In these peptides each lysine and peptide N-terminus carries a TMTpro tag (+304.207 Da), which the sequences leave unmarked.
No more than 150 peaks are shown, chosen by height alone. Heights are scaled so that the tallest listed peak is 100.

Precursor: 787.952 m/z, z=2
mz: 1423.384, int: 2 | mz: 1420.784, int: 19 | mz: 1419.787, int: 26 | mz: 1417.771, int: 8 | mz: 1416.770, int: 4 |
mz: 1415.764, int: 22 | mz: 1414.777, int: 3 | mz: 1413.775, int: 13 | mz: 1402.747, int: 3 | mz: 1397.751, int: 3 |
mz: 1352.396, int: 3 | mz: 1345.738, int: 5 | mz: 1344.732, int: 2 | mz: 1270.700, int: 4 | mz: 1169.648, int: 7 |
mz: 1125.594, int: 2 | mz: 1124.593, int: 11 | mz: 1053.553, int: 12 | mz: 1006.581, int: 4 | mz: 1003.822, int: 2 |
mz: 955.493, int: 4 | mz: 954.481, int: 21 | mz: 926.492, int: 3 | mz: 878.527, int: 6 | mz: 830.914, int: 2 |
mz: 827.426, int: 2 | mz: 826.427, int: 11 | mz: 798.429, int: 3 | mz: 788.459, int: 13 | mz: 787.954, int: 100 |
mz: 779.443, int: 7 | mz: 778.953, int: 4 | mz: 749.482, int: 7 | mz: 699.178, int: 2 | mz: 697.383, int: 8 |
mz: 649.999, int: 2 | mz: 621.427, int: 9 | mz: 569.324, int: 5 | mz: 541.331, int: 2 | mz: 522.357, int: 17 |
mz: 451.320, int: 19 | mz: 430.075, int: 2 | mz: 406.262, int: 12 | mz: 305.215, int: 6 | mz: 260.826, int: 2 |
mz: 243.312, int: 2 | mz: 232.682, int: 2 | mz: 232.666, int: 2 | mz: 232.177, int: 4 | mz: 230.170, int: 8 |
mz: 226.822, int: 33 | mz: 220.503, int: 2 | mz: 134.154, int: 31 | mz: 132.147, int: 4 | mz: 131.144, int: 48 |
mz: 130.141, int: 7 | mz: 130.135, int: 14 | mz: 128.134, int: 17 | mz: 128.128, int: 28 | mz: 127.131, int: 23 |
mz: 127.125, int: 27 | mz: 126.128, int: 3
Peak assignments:
mz,ion
787.95,precursor^2
131.14,reporter
134.15,reporter
128.13,reporter
127.13,reporter
127.13,reporter
954.48,b5
451.32,y1
128.13,reporter
522.36,y2
130.14,reporter
788.46,precursor^2 13C
406.26,b1
1053.55,b6
826.43,b4
1124.59,b7
621.43,y3
697.38,b3
130.14,reporter
1169.65,y7
749.48,y4
779.44,precursor-17^2
305.22,cleaved tag
878.53,y5
569.32,b2
1006.58,y6
778.95,precursor-18^2
132.15,reporter
955.49,b5 13C
926.49,a5
126.13,reporter
798.43,a4
827.43,b4 13C
1125.59,b7 13C
541.33,a2
Peptide candidates:
- TYQQ[+0.9840]QVAK [0.99]
Modified residues: deamidation on Q4; Chemical formula: C58[13C]14H117N13[15N]4O21; Intensity explained: 74%; Backbone bonds with an ion: 7 of 7; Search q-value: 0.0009; Residues the ladder does not order: none

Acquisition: Peptides were produced with trypsin as the protease. Which instrument? Orbitrap Fusion Lumos.